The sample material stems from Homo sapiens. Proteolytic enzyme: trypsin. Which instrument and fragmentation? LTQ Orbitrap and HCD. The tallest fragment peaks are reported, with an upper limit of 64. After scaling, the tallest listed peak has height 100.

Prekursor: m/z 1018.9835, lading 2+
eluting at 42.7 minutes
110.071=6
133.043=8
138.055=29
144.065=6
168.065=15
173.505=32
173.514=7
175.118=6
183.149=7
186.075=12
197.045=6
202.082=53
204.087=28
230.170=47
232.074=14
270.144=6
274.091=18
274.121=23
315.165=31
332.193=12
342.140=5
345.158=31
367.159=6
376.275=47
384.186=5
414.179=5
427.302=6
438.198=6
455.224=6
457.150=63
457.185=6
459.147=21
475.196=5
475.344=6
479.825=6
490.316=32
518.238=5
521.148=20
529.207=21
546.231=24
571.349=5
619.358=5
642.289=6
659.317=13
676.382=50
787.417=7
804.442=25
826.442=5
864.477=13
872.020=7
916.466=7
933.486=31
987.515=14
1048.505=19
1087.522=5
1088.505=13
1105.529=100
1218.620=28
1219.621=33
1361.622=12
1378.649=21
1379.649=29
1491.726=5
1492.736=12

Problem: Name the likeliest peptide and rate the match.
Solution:
#1 SNLC(cam)ALC(cam)IGDEQGENK(tmt) | confident

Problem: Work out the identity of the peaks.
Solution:
1105.53	y8
202.08	b2
676.38	y4
230.17	tag ion
376.28	y1
1219.62	y9 isotope
490.32	y2
933.49	y6
315.17	b3
345.16	internal-LC(cam)A
1379.65	y10 isotope
1218.62	y9
804.44	y5
546.23	b5
274.12	internal-LC(cam)
529.21	b5-17
1378.65	y10
1048.51	y7
232.07	internal-C(cam)A
1088.51	y8-17
659.32	b6
1361.62	y10-17
133.04	imm C(cam)
916.47	y6-17
787.42	y5-17
642.29	b6-17
457.19	b4-18
518.24	a5
475.20	b4
1087.52	y8-18
619.36	y3
1491.73	y11

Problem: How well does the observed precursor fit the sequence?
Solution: Using the theoretical m/z of 1018.9826, one obtains an error of +0.9 ppm.

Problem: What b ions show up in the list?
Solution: b2, b3, b4, b5 and b6.